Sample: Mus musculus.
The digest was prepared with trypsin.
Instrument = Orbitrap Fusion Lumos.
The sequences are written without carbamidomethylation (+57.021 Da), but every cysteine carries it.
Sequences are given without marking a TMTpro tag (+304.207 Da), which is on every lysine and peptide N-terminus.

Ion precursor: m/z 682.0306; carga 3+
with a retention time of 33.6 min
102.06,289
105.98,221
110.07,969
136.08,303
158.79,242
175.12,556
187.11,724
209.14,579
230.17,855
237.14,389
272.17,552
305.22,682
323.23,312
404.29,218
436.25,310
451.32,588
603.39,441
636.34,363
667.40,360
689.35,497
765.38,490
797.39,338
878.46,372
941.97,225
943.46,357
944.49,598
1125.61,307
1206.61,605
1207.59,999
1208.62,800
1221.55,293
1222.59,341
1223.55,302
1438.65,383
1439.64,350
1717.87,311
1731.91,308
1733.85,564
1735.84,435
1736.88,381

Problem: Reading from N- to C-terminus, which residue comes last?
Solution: Lysine, i.e. K.

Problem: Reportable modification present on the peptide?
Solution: Modifications to report: none.

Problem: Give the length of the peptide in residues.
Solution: 12 residues in total.

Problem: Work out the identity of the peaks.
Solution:
102.06	Imm-E
305.22	cleaved tag
436.25	b(1)
451.32	y(1)
636.34	b(3)
667.40	y(3)
689.35	b(9)++
765.38	b(4)
797.39	b(11)++
878.46	b(5)

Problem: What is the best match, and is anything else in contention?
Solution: MAEELRPMDTDK
Match probability: 99%

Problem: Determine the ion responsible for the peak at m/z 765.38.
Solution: The signal at m/z 765.38 corresponds to b(4), namely the first 4 residues (MAEE), charge 1+.

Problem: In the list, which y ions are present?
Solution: y1 and y3.

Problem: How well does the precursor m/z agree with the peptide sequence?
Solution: The calculated m/z comes out at 682.0281, for an error of +3.6 ppm.